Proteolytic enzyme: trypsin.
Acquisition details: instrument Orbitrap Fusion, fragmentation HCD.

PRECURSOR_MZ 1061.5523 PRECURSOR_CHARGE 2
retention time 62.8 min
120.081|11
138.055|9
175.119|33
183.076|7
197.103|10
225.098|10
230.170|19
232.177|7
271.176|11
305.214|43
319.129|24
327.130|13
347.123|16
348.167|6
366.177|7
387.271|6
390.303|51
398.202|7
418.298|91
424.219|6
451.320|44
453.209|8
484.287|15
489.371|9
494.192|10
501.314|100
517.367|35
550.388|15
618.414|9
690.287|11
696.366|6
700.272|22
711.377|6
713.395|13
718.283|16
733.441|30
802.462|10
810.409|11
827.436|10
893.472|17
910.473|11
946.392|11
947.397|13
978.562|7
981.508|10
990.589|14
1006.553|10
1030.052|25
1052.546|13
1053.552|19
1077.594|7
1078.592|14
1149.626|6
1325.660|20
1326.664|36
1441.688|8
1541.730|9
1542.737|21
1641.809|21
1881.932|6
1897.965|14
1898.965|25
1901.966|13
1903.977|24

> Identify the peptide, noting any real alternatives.
1. [TMTpro]-LVTDC[Carbamidomethyl]IAAM[Oxidation]NPDNVLR (high, 99%)

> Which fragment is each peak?
175.12 is y1 | 387.27 is y3 | 501.31 is y4 | 713.40 is y6 | 827.44 is y7 | 418.30 is b1 | 517.37 is b2 | 618.41 is b3 | 733.44 is b4 | 893.47 is b5 | 1006.55 is b6 | 1077.59 is b7 | 271.18 is y2-NH3 | 484.29 is y4-NH3 | 696.37 is y6-NH3 | 810.41 is y7-NH3 | 910.47 is y8-CH4SO | 981.51 is y9-CH4SO | 1325.66 is y12-CH4SO | 1541.73 is y14-CH4SO | 390.30 is a1 | 489.37 is a2 | 978.56 is a6 | 1052.55 is p-H2O(2+) | 327.13 is internal NPD | 305.21 is whole tag

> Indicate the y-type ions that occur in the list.
y1, y3, y4, y6 and y7.

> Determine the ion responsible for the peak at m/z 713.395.
Identity of m/z 713.395: y6 - the last 6 residues (PDNVLR), charge 1+.

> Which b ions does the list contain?
b1, b2, b3, b4, b5, b6 and b7.

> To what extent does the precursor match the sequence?
The theoretical value, m/z 1061.5514, yields a relative error of +0.8 ppm.